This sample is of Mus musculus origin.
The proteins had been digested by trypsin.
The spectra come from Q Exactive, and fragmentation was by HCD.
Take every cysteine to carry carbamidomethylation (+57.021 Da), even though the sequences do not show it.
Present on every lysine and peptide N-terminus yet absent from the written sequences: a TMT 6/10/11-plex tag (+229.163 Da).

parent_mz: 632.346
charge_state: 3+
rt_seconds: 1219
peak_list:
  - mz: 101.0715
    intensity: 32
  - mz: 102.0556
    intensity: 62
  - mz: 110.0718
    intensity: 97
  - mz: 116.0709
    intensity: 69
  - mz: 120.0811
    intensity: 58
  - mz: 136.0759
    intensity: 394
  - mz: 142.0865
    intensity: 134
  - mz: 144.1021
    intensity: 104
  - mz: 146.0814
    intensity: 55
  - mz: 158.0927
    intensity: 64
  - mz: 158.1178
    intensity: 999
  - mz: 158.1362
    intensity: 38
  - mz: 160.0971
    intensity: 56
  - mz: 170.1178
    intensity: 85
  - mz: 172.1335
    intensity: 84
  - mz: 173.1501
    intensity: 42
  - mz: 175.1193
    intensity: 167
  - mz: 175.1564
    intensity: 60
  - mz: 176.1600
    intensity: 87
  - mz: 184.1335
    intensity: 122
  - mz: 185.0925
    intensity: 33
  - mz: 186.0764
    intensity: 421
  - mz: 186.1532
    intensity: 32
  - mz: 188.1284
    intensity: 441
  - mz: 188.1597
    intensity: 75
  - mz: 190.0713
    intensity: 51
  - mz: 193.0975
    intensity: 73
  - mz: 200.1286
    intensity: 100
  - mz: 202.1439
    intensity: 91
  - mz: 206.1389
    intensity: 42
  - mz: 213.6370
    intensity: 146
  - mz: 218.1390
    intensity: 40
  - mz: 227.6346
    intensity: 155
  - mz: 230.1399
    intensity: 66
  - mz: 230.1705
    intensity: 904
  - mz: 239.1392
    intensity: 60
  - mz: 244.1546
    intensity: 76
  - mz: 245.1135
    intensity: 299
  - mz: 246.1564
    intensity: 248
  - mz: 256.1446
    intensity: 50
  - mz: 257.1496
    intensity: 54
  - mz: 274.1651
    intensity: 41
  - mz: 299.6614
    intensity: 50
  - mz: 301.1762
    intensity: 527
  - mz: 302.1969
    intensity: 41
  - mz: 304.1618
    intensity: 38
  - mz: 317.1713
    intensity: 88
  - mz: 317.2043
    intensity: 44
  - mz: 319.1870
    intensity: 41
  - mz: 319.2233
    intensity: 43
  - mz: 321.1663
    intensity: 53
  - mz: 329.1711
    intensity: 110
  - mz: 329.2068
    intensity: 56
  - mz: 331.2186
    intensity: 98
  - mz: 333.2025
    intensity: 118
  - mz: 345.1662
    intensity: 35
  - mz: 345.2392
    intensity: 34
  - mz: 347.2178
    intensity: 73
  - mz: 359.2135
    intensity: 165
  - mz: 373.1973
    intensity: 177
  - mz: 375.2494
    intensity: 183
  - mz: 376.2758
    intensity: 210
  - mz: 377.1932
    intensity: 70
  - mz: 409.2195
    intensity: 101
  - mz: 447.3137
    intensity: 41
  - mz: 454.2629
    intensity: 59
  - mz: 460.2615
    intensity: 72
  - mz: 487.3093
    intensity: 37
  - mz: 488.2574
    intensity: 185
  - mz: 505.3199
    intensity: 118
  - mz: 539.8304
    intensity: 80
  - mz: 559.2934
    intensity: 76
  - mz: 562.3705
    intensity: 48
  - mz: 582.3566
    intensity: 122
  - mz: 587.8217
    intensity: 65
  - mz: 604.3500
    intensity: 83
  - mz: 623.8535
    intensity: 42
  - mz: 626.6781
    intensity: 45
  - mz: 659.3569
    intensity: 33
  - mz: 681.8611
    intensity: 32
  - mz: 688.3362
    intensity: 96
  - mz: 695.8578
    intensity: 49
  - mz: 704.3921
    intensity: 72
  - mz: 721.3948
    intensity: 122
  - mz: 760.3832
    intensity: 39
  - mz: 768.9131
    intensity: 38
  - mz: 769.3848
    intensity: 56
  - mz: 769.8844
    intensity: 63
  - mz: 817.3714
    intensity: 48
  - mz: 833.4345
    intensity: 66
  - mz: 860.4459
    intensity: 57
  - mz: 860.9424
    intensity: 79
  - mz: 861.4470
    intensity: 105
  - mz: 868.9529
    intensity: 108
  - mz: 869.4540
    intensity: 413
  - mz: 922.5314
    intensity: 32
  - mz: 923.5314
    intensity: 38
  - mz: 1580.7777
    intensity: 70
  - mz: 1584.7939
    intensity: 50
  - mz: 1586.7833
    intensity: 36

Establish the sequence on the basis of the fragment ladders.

At charge 3+, a precursor m/z of 632.346 gives a neutral mass of 1894.016 Da.

Series: y; read from: C-terminus; start: water plus a proton (19.018):
y1 376.2758: +357.2580 = K(+229.16)
y2 505.3199: +129.0441 = E
y4 721.3948: +216.0749 = tentatively D + T, or E + S, order unknown
From: last y ion; to: whole peptide (MH+); difference: 1173.63 = a gap that this step does not resolve

b series, reading in from the N-terminus, initial value a proton (1.007):
b1 359.2135: +358.2062 = E with the terminal +229.16
b2 488.2574: +129.0439 = E
b3 559.2934: +71.0360 = A
b4 688.3362: +129.0428 = E
b5 817.3714: +129.0352 = E

b 817.3714 plus y 721.3948 differs from the neutral mass plus two protons by 357.26 = K(+229.16)

Reading, N- to C-terminus: EEAEEK<216.0749>EK (unresolved stretches are given as masses).

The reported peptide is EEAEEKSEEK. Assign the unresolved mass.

SE accounts for the 216.0749 gap (calc. 216.075).
The peptide's calculated mass is 1894.014 Da.

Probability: 99%
Fragment assignments:
- y1, 376.2758
- y2, 505.3199
- y4, 721.3948
- y5 2+, 539.8304
- y6 2+, 604.3500
- y8 2+, 704.3921
- y9 2+, 768.9131
- b1, 359.2135
- b2, 488.2574
- b3, 559.2934
- b4, 688.3362
- b5, 817.3714
- b6 2+, 587.8217
- b8 2+, 695.8578
- b9 2+, 760.3832
- y2-H2O, 487.3093
- y2-H2O 2+, 244.1546
- a1, 331.2186
- a2, 460.2615
- immonium E, 102.0556
- tag ion, 230.1705